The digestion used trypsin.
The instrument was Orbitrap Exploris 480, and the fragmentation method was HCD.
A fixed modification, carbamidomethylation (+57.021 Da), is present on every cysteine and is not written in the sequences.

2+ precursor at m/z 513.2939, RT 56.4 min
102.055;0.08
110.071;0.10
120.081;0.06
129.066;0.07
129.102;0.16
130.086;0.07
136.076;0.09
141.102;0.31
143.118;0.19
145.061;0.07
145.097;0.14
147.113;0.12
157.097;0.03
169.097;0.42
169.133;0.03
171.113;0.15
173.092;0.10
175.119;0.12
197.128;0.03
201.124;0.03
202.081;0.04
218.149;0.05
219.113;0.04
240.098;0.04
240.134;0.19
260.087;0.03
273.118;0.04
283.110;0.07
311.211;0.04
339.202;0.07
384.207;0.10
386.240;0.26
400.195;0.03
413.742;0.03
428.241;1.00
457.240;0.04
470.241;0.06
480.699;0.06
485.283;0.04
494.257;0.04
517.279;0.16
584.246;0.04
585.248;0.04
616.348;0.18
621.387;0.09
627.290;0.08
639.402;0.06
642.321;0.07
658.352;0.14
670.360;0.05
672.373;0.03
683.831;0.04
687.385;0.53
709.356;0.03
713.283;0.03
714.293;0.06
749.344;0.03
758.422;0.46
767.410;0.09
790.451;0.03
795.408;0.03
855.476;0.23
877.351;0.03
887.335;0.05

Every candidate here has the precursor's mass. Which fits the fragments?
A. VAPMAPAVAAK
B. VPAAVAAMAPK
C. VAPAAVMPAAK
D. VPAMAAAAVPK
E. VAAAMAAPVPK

Option C, VAPAAVMPAAK.

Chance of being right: 99%
Explained peaks: [(129.102, "y1-H2O"), (130.086, "y1-NH3"), (141.102, "internal AP-CO"), (143.118, "a2"), (147.113, "y1"), (169.097, "internal AP"), (171.113, "b2"), (201.124, "y2-NH3"), (218.149, "y2"), (240.134, "internal APA"), (339.202, "b4"), (386.240, "y4"), (428.241, "y9^2+"), (470.241, "internal PAAVM"), (517.279, "y5"), (616.348, "y6"), (670.360, "y7-NH3"), (687.385, "y7"), (758.422, "y8"), (855.476, "y9")]